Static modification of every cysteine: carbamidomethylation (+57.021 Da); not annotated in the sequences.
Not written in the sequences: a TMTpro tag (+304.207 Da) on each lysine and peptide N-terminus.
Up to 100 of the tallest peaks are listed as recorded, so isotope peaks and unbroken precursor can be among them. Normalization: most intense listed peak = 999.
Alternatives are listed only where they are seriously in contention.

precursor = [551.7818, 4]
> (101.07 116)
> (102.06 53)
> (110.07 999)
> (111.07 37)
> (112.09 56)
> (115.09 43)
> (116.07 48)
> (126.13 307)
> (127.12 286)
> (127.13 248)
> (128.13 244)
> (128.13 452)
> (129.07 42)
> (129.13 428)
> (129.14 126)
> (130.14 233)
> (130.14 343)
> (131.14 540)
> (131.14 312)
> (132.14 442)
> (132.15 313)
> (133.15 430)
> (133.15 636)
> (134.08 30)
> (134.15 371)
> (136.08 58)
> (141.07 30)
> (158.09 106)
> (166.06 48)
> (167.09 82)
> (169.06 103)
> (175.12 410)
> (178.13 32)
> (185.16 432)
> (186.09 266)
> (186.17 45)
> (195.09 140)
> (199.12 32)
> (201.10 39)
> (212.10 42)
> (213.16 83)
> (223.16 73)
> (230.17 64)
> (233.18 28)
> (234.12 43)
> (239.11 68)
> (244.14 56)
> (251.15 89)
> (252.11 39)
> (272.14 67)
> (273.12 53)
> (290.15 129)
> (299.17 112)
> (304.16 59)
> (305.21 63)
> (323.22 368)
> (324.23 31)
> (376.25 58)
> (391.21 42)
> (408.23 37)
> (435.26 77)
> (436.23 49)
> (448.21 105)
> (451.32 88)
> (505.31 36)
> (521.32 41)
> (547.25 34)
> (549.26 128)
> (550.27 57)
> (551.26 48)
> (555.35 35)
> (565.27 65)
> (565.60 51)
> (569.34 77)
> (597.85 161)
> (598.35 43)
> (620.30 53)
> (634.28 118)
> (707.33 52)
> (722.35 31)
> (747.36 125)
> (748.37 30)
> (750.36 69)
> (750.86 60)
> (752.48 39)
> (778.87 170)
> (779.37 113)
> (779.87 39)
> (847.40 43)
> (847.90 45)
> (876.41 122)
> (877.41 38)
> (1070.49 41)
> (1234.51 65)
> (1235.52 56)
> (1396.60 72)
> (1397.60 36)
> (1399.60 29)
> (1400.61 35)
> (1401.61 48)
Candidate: VLGQLHGGPSSCSATGTN[Deamidated]R, 0.90
Formula: C84[13C]7H151N27[15N]2O32S
Calculated monoisotopic mass: 2203.0976 Da
Matched intensity: 65%
Backbone bonds with an ion: 7 of 18
Protein: Protease 1 (P15636)
Taxon: Achromobacter lyticus
Observed mass: 2203.098 Da
Peak identities:
mz,ion
101.07,imm. Q
110.07,imm. H
111.07,imm. H isotope
112.09,imm. R-NH3
126.13,reporter ion
127.12,reporter ion
127.13,reporter ion
128.13,reporter ion
128.13,reporter ion
129.13,reporter ion
129.14,reporter ion
130.14,reporter ion
130.14,reporter ion
131.14,reporter ion
131.14,reporter ion
132.14,reporter ion
132.15,reporter ion
133.15,reporter ion
133.15,reporter ion
134.15,reporter ion
158.09,y1-NH3
175.12,y1
212.10,internal GGP
252.11,internal HGG
272.14,y2-H2O
273.12,y2-NH3
290.15,y2
299.17,internal LGQ
305.21,whole tag
436.23,internal GQLH
448.21,y4
505.31,b7++
549.26,y5
550.27,y5 isotope
620.30,y6
707.33,y7
1234.51,y13-H2O
1235.52,y13-H2O isotope

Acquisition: Organism of origin: Homo sapiens. The sample: strain: PC3; fraction: 12. Cleavage enzyme: trypsin. Spectra were acquired by HCD fragmentation; the instrument was Q Exactive.